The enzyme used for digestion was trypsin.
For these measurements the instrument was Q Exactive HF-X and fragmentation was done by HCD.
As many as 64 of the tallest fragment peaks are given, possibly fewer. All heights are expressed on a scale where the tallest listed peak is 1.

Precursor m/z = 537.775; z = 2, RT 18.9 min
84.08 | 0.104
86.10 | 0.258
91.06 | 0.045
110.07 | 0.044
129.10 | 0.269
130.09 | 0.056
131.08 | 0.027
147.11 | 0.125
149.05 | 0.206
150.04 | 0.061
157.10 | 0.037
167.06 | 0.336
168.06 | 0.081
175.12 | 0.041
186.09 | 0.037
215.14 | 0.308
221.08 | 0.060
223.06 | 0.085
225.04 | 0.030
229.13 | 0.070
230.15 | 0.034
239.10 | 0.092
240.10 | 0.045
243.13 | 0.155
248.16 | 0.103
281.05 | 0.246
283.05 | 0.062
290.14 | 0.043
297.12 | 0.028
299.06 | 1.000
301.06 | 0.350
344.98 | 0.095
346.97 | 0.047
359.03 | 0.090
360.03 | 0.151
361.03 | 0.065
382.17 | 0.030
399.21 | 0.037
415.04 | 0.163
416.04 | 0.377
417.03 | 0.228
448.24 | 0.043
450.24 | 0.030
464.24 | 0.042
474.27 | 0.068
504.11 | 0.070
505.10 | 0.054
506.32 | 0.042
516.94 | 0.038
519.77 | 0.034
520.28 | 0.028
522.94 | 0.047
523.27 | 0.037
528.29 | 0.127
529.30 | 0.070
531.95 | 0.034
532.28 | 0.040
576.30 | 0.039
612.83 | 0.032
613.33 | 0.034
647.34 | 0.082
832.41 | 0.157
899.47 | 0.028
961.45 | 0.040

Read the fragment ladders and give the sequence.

Converting the precursor at m/z 537.775 (2+) to neutral mass gives 1073.535 Da.

y series, C-terminal residue first, counted from water plus a proton (19.018):
y1 147.11: +128.09 = K
y2 248.16: +101.05 = T
y4 448.24: +200.08 = a mass that would fit A + E, or C + P
y5 576.30: +128.06 = Q
y6 647.34: +71.04 = A
y8 832.41: +185.07 = a mass that would fit A + N, or G + Q
y9 961.45: +129.04 = E
Step from the last y ion to MH+: 113.09 = L/I

The steps fix LE(185.07 Da)AQ(200.08 Da)TK, where a mass stands for residues that they leave open. L stands for leucine or isoleucine, which have the same mass.

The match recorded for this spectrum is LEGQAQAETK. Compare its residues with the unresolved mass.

Gap 185.07 -> GQ (185.080)
Gap 200.08 -> AE (200.080)
Calculated mass 1073.535 Da; observed 1073.535 Da.

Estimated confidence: almost certain
Peak assignments: immonium K-NH3 84.08; immonium L/I 86.10; y1-H2O 129.10; y1-NH3 130.09; y1 147.11; a2 215.14; y2-H2O 230.15; b2 243.13; y2 248.16; y4 448.24; y5 576.30; y6 647.34; y8 832.41; y9 961.45